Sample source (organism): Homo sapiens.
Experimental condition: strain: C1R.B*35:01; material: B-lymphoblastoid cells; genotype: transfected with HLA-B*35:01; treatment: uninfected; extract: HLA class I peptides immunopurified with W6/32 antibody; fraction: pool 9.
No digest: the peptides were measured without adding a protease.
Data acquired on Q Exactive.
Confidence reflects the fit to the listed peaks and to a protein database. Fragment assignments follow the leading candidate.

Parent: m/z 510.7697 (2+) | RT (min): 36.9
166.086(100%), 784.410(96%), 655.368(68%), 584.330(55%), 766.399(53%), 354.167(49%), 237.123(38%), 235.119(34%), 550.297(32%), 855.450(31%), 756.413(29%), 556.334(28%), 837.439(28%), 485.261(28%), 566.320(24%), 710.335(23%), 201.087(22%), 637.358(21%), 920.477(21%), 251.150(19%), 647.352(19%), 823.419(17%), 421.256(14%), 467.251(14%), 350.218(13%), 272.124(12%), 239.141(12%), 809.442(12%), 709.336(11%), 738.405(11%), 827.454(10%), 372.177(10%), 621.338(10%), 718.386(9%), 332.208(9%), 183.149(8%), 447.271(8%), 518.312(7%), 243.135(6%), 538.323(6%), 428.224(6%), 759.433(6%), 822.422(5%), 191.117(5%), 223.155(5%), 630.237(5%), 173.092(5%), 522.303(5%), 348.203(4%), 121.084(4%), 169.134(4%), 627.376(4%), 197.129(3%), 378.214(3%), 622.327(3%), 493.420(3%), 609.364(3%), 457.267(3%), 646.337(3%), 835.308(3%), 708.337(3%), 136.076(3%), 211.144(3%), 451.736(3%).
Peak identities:
- y1, 166.086
- b7, 784.410
- b6, 655.368
- b5, 584.330
- b7-18, 766.399
- b3-18, 354.167
- y2, 237.123
- b2, 235.119
- b8, 855.450
- a7, 756.413
- a5, 556.334
- b8-18, 837.439
- b4, 485.261
- b5-18, 566.320
- internal AE, 201.087
- b6-18, 637.358
- internal HL, 251.150
- internal PHLVAE, 647.352
- internal HLVA, 421.256
- b4-18, 467.251
- internal HLV, 350.218
- internal AEA, 272.124
- a8, 827.454
- b3, 372.177
- internal PHLV, 447.271
- internal PHLVA, 518.312
- b4(2+), 243.135
- b8(2+), 428.224
- internal HL-28, 223.155
- internal AE-28, 173.092
- internal PHL, 348.203
- a6, 627.376
- a4, 457.267
Peptide: HPHLVAEAF - confident
Mods: none
Formula: C48H69N13O12
Calculated monoisotopic mass: 1019.5189 Da
Precursor mass error: +5.9 ppm
Bonds covered: 7 of 8
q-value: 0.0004
Protein: Speckle-type POZ protein-like (SPOPL, Q6IQ16)
Location: 363-371
Organism: Homo sapiens